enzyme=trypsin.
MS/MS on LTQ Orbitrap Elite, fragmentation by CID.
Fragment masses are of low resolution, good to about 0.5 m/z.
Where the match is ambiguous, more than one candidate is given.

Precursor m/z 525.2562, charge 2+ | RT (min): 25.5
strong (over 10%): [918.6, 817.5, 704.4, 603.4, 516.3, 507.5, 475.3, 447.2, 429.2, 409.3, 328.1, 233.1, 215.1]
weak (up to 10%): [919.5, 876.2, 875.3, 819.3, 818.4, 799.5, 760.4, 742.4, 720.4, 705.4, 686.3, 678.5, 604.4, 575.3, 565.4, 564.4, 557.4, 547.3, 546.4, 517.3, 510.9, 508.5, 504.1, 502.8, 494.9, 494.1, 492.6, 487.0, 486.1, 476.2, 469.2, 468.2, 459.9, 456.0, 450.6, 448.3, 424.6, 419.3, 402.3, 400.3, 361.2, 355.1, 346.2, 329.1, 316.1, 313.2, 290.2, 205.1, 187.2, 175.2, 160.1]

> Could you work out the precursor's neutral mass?
Result 1048.498 Da; calc: (m/z − 1.00728) × 2.

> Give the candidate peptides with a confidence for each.
MTLTGANADR (high)

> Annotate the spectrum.
  175.2 y1
  205.1 a2
  215.1 b2-H2O
  233.1 b2
  290.2 y2
  328.1 b3-H2O
  346.2 b3
  361.2 y3
  409.3 y8^2
  429.2 b4-H2O
  447.2 b4
  448.3 b4 M+1
  459.9 y9^2
  475.3 y4
  476.2 y4 M+1
  516.3 parent-H2O^2
  546.4 y5
  547.3 y5 M+1
  557.4 b6-H2O
  575.3 b6
  603.4 y6
  604.4 y6 M+1
  704.4 y7
  705.4 y7 M+1
  760.4 b8
  817.5 y8
  818.4 y8 M+1
  875.3 b9
  876.2 b9 M+1
  918.6 y9
  919.5 y9 M+1

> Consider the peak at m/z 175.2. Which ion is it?
The m/z 175.2 peak is y1, meaning the last residue (R), charge 1+.